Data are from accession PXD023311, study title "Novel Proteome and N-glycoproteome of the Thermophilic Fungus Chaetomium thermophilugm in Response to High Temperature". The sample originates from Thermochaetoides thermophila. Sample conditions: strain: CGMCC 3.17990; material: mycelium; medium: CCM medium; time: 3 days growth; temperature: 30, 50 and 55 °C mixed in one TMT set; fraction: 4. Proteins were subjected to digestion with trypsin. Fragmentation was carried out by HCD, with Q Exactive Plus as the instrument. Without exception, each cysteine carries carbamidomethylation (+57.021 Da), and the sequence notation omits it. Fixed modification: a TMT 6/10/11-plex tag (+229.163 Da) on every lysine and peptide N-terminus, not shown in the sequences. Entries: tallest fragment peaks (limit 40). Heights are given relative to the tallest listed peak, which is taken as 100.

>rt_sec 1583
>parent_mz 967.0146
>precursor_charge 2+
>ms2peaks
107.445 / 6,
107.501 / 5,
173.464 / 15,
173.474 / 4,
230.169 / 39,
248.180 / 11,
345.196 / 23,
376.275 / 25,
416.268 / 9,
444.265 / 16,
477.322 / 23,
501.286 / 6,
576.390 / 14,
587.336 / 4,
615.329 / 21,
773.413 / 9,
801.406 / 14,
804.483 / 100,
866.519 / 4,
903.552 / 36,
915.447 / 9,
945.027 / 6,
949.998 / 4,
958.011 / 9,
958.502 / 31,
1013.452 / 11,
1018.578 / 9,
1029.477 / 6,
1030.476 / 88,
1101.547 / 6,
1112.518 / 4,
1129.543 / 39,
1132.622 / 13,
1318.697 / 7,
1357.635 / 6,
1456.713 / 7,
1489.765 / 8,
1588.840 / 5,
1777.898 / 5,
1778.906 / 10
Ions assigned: y1 +K 376.275 | y2 +T 477.322 | y3 +V 576.390 | y5 +PM 804.483 | y6 +V 903.552 | y7 +D 1018.578 | y8 +N 1132.622 | y9 +W 1318.697 | y11 +GN 1489.765 | y12 +V 1588.840 | b1 +D 345.196 | b2 +V 444.265 | b3 +G 501.286 | b4 +N 615.329 | b5 +W 801.406 | b6 +N 915.447 | b7 +D 1030.476 | b8 +V 1129.543 | b10 +PM 1357.635 | b11 +V 1456.713 | b7-NH3 1013.452 | b8-NH3 1112.518 | a2 416.268 | a4 587.336 | a5 773.413 | a8 1101.547 | prec-H2O^2 958.011 | prec-NH3^2 958.502 | tag ion 230.169
Proposed sequence: DVGNWNDVPMVTK
Confidence: confident, 99%
Chemical formula: C80[13C]8H139N19[15N]2O25S | Mass error: -1.8 ppm | Backbone bonds with an ion: 11 of 12 | Measured neutral mass: 1932.015 Da | Residues the ladder does not order: P9-M10